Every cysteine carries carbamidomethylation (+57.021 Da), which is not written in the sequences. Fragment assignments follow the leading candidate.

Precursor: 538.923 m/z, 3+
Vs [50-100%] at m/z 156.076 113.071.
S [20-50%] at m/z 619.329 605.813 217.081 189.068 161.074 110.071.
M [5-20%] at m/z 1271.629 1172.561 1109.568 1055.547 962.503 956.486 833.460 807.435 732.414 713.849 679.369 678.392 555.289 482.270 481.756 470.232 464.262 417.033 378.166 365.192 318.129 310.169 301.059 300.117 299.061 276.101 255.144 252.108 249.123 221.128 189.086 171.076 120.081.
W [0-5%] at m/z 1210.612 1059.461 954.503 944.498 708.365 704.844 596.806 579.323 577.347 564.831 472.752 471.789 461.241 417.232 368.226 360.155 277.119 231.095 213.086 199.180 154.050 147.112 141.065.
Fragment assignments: 156.076 (y_1 +H); 255.144 (y_2 +V); 368.226 (y_3 +L); 482.270 (y_4 +N); 619.329 (y_5 +H); 310.169 (y_5++); 732.414 (y_6 +L); 833.460 (y_7 +T); 417.232 (y_7++); 962.503 (y_8 +E); 481.756 (y_8++); 1109.568 (y_9 +F); 555.289 (y_9++); 1210.612 (y_10 +T); 605.813 (y_10++); 713.849 (y_12++ +SE); 189.068 (b_2 +GM); 276.101 (b_3 +S); 464.262 (y_4-H2O); 944.498 (y_8-H2O); 472.752 (y_8-H2O++); 596.806 (y_10-H2O++); 704.844 (y_12-H2O++); 161.074 (a_2); 189.086 (internal-SE-CO); 213.086 (internal-ET-H2O); 217.081 (internal-SE); 221.128 (internal-TF-CO); 231.095 (internal-ET); 249.123 (internal-TF); 252.108 (internal-HN); 277.119 (internal-FE); 300.117 (internal-SET-H2O); 318.129 (internal-SET); 360.155 (internal-ETF-H2O); 365.192 (internal-LHN); 378.166 (internal-ETF); 110.071 (immonium H); 120.081 (immonium F)
Likeliest peptide: GMSETFETLHNLVH (0.99)
Chemical formula: C70H107N19O23S
Theoretical neutral mass: 1613.7508 Da
Share of listed intensity explained: 67%
Backbone bonds with an ion: 12 of 13
Protein: Protein canopy homolog 3 (CNPY3, Q9BT09)
Species: Homo sapiens
Neutral mass: 1613.747 Da
Order not fixed by the main ion series: G1-M2

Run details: The biological material was derived from Homo sapiens. Note that fragmentation was by HCD.